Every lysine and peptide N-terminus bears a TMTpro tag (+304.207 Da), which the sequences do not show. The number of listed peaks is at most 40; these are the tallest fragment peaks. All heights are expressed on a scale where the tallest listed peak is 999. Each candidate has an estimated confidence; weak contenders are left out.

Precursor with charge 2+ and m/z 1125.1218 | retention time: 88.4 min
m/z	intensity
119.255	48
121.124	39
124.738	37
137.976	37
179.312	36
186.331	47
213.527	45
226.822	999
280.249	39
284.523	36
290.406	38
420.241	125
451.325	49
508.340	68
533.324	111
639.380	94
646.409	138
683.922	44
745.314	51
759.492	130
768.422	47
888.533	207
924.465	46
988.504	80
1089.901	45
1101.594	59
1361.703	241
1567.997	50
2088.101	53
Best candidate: DILLEPYLGYEMGK
How sure: almost certain
Elemental formula: C92[13C]14H167N17[15N]4O29S
Precursor mass error: -0.9 ppm
Explained intensity: 43%
Protein's organism: Bdellovibrio bacteriovorus
Cleavage: one end was not made by the enzyme
Labelled peaks:
1361.703 → y9
888.533 → b5
646.409 → b3
759.492 → b4
420.241 → b1
533.324 → b2
639.380 → y3
988.504 → y6
508.340 → y2
1101.594 → y7
768.422 → y4

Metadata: The enzyme used for digestion was trypsin. The spectra were recorded on Orbitrap Fusion Lumos.